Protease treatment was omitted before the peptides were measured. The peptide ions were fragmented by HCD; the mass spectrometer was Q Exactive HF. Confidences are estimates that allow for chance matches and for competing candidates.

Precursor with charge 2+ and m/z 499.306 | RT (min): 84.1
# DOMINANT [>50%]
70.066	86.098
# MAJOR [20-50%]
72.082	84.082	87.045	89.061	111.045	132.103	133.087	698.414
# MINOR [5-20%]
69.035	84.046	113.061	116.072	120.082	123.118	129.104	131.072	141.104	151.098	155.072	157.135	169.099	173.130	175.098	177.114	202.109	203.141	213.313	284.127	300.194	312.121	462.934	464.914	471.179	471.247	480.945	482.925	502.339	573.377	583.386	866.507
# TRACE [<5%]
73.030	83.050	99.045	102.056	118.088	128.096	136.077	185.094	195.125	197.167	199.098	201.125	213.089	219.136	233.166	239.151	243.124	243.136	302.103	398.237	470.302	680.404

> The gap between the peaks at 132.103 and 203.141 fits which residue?
Subtraction gives 71.038, which matches the residue mass of alanine (A) (71.037).

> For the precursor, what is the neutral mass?
Subtract 1.00728 from the m/z and multiply the result by 2: 996.597 Da.

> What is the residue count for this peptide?
Number of residues: 9.

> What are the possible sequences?
KVLELDPAL [near certain]

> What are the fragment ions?
  70.066 imm. P
  72.082 imm. V
  84.046 imm. E-H2O
  84.082 imm. K-NH3
  86.098 imm. L/I
  102.056 imm. E
  132.103 y1
  141.104 PA-CO internal
  169.099 PA internal
  185.094 DP-CO internal
  203.141 y2
  213.089 DP internal
  243.136 LE internal
  284.127 DPA internal
  300.194 y3
  398.237 b7^2+
  470.302 b4
  471.247 LELD internal
  583.386 b5
  680.404 b6-H2O
  698.414 b6
  866.507 b8

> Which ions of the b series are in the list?
b4, b5, b6, b7 and b8.